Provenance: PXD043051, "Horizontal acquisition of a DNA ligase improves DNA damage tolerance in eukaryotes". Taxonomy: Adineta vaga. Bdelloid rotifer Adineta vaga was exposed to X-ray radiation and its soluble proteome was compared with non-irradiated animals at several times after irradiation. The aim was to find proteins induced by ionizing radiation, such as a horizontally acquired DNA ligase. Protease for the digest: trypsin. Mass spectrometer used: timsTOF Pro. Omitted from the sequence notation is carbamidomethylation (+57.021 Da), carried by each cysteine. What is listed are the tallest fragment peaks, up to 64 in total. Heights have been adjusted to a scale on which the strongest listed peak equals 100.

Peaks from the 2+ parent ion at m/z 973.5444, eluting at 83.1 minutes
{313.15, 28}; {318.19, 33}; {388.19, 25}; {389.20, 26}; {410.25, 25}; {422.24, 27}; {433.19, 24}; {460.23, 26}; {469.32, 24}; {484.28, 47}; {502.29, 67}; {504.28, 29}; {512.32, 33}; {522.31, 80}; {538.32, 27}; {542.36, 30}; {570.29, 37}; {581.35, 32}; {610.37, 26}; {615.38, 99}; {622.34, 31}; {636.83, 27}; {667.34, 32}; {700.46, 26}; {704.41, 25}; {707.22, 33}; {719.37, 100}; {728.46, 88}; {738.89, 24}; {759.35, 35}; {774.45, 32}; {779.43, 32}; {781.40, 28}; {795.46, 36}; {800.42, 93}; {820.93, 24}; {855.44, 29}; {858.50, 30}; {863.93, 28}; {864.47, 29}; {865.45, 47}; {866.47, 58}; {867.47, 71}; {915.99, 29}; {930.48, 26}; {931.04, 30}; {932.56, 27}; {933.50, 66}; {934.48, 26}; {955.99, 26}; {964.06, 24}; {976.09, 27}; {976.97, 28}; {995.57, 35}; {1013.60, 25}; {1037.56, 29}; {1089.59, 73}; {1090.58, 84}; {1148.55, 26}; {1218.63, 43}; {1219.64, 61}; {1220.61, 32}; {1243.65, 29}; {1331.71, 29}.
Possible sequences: {"ISSTLLLEGVTLEQISSR": "probable"}
Modifications: none
Formula: C84H148N22O30
Mass error: +0.6 ppm
Bonds covered: 7 of 17
Measured neutral mass: 1945.074 Da
Marked peaks:
  719.37 y(6)
  615.38 b(6)
  728.46 b(7)
  1089.59 y(10)
  502.29 b(5)
  933.50 y(8)
  1219.64 y(11) isotope
  1218.63 y(11)
  1331.71 y(12)
  700.46 a(7)
  389.20 b(4)
  1013.60 b(10)